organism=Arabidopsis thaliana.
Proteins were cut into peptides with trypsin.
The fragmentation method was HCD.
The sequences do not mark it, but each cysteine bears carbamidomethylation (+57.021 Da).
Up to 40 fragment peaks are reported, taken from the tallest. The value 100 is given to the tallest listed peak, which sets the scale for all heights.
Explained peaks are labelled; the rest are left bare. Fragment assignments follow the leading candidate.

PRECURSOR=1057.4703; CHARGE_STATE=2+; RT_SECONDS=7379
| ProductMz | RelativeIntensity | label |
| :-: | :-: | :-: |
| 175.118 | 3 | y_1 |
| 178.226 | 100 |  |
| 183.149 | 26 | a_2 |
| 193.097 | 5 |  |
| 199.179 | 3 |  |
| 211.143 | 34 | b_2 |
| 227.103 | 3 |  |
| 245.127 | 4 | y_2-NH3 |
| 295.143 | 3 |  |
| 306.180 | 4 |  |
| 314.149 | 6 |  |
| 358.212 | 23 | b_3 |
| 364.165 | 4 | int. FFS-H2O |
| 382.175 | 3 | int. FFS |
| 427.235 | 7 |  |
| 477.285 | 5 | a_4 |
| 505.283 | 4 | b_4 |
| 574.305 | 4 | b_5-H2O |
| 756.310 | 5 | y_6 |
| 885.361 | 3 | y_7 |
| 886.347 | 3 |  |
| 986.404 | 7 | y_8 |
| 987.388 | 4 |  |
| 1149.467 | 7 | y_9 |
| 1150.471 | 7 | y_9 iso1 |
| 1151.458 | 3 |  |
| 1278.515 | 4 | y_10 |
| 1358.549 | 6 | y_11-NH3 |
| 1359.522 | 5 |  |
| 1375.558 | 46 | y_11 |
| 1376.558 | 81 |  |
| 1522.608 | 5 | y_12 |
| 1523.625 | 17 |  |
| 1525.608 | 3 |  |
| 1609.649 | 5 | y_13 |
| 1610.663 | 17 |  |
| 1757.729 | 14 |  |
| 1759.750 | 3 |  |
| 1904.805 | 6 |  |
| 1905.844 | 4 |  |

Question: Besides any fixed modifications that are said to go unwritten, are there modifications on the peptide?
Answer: No, none.

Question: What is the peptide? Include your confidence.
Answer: {"PLFFSFPEYTECYGNSR": "99%"}

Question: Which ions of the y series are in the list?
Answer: y1, y6, y7, y8, y9, y10, y11, y12 and y13.